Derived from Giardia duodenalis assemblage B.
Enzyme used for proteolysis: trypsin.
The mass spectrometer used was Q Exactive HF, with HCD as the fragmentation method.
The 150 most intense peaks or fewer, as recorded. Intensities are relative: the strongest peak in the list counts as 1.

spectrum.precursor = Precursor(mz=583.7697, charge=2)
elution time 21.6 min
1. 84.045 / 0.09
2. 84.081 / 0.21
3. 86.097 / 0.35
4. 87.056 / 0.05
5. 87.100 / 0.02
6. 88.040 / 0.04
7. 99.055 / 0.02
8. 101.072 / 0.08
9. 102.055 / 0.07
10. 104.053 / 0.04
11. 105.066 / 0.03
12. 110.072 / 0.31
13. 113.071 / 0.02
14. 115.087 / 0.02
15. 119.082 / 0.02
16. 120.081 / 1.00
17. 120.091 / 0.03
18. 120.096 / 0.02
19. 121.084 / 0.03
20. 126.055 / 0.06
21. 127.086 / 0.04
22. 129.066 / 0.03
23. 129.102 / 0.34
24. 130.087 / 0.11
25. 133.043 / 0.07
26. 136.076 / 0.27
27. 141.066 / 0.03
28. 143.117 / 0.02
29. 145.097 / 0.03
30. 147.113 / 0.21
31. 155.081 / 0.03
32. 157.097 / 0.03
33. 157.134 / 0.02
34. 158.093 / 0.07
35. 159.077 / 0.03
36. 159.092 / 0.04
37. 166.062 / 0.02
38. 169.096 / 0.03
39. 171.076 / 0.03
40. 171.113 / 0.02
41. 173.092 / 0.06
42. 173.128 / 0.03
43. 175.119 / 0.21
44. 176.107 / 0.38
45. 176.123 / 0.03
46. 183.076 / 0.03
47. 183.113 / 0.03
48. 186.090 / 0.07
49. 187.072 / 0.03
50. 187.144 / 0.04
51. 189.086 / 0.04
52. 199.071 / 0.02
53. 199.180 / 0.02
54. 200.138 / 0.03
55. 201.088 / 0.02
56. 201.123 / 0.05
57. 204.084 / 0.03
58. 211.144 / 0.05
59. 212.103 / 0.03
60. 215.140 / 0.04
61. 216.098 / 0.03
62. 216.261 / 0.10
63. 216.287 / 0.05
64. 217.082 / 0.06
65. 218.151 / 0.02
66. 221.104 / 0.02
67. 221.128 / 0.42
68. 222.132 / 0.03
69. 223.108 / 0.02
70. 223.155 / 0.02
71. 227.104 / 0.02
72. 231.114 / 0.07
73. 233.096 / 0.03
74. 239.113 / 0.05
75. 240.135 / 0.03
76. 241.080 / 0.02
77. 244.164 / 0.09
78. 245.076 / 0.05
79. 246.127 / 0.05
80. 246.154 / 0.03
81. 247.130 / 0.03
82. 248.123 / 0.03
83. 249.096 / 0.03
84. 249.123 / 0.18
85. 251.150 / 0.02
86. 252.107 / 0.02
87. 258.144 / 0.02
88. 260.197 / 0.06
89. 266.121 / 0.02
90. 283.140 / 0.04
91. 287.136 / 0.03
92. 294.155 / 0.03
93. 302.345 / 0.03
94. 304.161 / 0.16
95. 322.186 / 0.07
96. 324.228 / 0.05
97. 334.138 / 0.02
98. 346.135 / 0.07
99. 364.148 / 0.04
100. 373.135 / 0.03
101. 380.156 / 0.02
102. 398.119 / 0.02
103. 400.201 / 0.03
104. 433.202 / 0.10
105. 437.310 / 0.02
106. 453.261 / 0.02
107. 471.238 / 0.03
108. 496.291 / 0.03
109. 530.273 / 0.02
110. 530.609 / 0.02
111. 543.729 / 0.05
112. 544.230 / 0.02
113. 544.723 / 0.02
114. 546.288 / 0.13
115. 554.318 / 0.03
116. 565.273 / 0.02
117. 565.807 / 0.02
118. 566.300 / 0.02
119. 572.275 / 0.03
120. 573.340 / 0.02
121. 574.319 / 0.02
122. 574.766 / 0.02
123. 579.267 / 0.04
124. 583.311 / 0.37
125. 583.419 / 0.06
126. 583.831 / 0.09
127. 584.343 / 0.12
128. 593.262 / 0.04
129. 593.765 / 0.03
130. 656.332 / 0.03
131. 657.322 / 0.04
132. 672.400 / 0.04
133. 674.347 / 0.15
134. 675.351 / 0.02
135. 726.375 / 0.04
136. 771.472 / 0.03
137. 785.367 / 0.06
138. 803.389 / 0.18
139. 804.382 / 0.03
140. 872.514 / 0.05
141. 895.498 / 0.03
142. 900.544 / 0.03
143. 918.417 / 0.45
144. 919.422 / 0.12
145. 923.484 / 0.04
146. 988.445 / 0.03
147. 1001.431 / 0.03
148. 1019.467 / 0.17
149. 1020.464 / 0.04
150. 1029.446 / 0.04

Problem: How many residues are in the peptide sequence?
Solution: The peptide has 9 residues.

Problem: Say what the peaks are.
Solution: 175.119 [y1 +R] | 304.161 [y2 +E] | 433.202 [y3 +E] | 546.288 [y4 +L] | 674.347 [y5 +Q] | 803.389 [y6 +E] | 918.417 [y7 +D] | 1019.467 [y8 +T] | 249.123 [b2 +FT] | 364.148 [b3 +D] | 158.093 [y1-NH3] | 287.136 [y2-NH3] | 656.332 [y5-H2O] | 657.322 [y5-NH3] | 231.114 [b2-H2O] | 221.128 [a2] | 574.766 [parent-H2O++] | 189.086 [internal-TD-CO] | 199.071 [internal-TD-H2O] | 217.082 [internal-TD] | 245.076 [internal-DE] | 373.135 [internal-DEQ] | 84.045 [immonium E-H2O] | 86.097 [immonium L/I] | 88.040 [immonium D] | 101.072 [immonium Q] | 102.055 [immonium E] | 120.081 [immonium F] | 87.100 [immonium L/I isotope] | 121.084 [immonium F isotope] | 176.123 [y1 isotope] | 222.132 [a2 isotope] | 675.351 [y5 isotope] | 919.422 [y7 isotope] | 1020.464 [y8 isotope]

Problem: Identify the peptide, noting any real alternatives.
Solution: FTDEQLEER (0.99)